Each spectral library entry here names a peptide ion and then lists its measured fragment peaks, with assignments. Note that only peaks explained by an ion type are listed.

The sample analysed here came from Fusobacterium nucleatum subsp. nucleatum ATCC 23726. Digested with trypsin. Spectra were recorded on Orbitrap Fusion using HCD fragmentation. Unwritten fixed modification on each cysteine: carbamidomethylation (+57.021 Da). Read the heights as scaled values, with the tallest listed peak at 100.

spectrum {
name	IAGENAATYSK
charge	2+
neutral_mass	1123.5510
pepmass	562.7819
Product m/z | Abundance (%) | Annotation
129.066 | 8 | internal-AG
129.102 | 40 | y1-H2O
130.086 | 8 | y1-NH3
136.076 | 9 | imm. Y
147.113 | 21 | y1
157.134 | 100 | a2
159.077 | 7 | internal-GE-CO
185.129 | 69 | b2
186.088 | 6 | internal-NA
187.072 | 14 | internal-GE
216.136 | 10 | y2-H2O
234.146 | 35 | y2
242.151 | 17 | b3
257.126 | 5 | internal-NAA
258.111 | 8 | internal-AGE
301.115 | 9 | internal-GEN
358.173 | 8 | internal-NAAT
397.210 | 38 | y3
468.207 | 3 | b5-NH3
480.247 | 3 | y4-H2O
498.259 | 57 | y4
551.287 | 4 | y5-H2O
569.297 | 41 | y5
640.331 | 24 | y6
737.350 | 8 | y7-NH3
754.375 | 42 | y7
922.424 | 8 | y9-H2O
923.413 | 10 | y9-NH3
940.439 | 99 | y9
994.460 | 9 | y10-NH3
1011.476 | 76 | y10
}
Probability: 0.99